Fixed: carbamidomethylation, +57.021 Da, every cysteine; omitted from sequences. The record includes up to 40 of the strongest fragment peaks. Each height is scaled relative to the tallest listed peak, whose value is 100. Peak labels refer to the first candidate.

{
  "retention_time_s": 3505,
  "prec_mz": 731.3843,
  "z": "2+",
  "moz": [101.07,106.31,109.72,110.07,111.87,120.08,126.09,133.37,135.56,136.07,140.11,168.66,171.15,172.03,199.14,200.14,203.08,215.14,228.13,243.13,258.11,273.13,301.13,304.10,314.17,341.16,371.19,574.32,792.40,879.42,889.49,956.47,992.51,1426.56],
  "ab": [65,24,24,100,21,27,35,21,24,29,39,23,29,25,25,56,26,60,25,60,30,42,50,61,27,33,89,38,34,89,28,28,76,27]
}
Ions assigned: 574.32 is y4+, 792.40 is y6+ +SM, 879.42 is y7+ +S, 992.51 is y8+ +L, 243.13 is b2+ +LE, 371.19 is b3+ +Q, 215.14 is a2+, 101.07 is imm. Q
Hits:
#1 LEQVLSSMK[Propionyl]ENK, 0.70
#2 LEQVLSSMKENK[Propionyl], 0.20
Same sequence; the site is what is uncertain.
Protein match: Isocitrate dehydrogenase [NAD] subunit, mitochondrial (Idh3b, Q91VA7); Position in protein: 96-107; Organism: Mus musculus

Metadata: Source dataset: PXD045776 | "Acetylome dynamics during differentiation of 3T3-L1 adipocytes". Species of origin: Mus musculus. Sample conditions: strain: 3T3-L1; material: differentiating adipocyte cells; extract: acetyl-lysine peptide immunoaffinity enrichment. The digest was prepared with trypsin. Instrument used: Q Exactive HF.